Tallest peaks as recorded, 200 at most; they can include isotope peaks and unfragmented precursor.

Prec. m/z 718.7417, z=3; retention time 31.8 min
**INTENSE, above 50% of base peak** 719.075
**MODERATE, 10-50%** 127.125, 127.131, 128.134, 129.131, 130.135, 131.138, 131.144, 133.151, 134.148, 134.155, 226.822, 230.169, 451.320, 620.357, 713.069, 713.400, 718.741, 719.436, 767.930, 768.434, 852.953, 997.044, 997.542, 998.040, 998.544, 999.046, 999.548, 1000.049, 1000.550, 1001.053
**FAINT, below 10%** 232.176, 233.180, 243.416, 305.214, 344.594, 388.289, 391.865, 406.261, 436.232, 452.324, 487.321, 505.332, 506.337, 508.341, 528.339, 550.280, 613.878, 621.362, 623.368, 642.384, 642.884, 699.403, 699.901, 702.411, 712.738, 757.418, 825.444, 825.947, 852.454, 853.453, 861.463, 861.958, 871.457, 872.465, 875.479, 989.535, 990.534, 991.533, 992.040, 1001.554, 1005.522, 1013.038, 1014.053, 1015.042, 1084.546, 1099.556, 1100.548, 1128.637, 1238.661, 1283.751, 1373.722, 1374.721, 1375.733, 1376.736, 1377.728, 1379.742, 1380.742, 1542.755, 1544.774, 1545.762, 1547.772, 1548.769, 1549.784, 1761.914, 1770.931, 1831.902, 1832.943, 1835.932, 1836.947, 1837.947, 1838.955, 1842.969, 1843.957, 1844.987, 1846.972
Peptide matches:
  (+304.21)-TVDHNGGNK(+304.21)GDK(+304.21) (confident, 99%)
Modifications: a TMTpro tag on the N-terminus, a TMTpro tag on K9 and a TMTpro tag on K12
Theoretical neutral mass: 2153.2011 Da
Mass error: +1.0 ppm
Matched intensity: 59%
Bonds covered: 9 of 11
Source protein: Molybdopterin oxidoreductase, iron-sulfur binding subunit (hmoA, Q6MML9)
Residues: 405-416
Protein's organism: Bdellovibrio bacteriovorus
Observed mass: 2153.203 Da
Identified fragments: 719.08 -> precursor^3+ 13C, 718.74 -> precursor^3+, 131.14 -> tag reporter, 129.13 -> tag reporter, 131.14 -> tag reporter, 130.14 -> tag reporter, 134.15 -> tag reporter, 128.13 -> tag reporter, 127.13 -> tag reporter, 134.16 -> tag reporter, 133.15 -> tag reporter, 127.13 -> tag reporter, 620.36 -> b3, 451.32 -> y1, 767.93 -> y9^2+, 768.43 -> y9^2+ 13C, 713.07 -> precursor-17^3+, 713.40 -> precursor-17^3+ 13C, 852.95 -> b11^2+ 13C, 406.26 -> b1, 623.37 -> y3, 621.36 -> b3 13C, 852.45 -> b11^2+, 642.38 -> y7^2+, 305.21 -> cleaved tag, 871.46 -> b5, 757.42 -> b4, 699.40 -> y8^2+, 712.74 -> precursor-18^3+, 825.95 -> y10^2+ 13C, 853.45 -> b11^2+ 13C2, 872.47 -> b5 13C, 613.88 -> y6^2+, 1283.75 -> y7, 452.32 -> y1 13C, 550.28 -> b8^2+, 825.44 -> y10^2+, 487.32 -> b2-18, 1099.56 -> b8, 505.33 -> b2, 528.34 -> y4^2+, 642.88 -> y7^2+ 13C, 436.23 -> b5^2+, 699.90 -> y8^2+ 13C

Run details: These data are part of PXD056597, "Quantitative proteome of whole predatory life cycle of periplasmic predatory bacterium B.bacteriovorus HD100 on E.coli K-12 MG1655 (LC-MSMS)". Species sampled: Bdellovibrio bacteriovorus HD100. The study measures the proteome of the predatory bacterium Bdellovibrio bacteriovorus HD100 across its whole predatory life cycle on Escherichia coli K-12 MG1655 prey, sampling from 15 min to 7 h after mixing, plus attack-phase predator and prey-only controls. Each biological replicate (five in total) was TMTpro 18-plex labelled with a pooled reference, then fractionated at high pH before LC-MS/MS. Sample details: strain: HD100 and K-12 MG1655; material: cell pellet; genotype: wild type; medium: Ca/HEPES buffer. Protein cleavage by trypsin. The experiment used Orbitrap Fusion Lumos as its mass spectrometer.